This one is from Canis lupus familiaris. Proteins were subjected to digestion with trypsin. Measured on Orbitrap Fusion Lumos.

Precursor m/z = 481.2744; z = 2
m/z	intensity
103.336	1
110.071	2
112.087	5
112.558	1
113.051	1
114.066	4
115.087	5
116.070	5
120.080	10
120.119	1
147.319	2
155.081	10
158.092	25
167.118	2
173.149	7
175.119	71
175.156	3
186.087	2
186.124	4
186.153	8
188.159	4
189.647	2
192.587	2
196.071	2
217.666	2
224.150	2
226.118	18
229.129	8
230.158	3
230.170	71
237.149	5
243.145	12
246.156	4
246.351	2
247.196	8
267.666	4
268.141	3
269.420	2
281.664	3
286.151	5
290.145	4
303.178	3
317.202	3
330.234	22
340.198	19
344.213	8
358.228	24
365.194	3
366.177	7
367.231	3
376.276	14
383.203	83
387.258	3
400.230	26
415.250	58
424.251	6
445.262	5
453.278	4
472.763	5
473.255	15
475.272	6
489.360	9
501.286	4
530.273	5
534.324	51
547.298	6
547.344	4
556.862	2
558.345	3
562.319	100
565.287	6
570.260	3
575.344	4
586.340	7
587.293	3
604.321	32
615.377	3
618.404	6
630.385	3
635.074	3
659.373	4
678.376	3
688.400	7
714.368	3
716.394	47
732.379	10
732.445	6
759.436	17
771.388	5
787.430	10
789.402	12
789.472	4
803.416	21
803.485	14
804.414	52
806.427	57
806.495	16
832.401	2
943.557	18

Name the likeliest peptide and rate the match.
[TMT6plex]-QGFPGAR 99%

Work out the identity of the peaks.
mz,ion
562.319,b3
383.203,y4-NH3
230.170,whole tag
175.119,y1
415.250,b2
534.324,a3
716.394,b5
604.321,y6
400.230,y4
158.092,y1-NH3
358.228,b1
330.234,a1
226.118,int PGA
759.436,a6
155.081,int PG
787.430,b6
120.080,imm F
229.129,y2-NH3
688.400,a5
547.298,y5
286.151,y3-NH3
112.087,imm R-NH3
472.763,parent-NH3 2+
530.273,y5-NH3
246.156,y2
659.373,b4
303.178,y3
387.258,a2
587.293,y6-NH3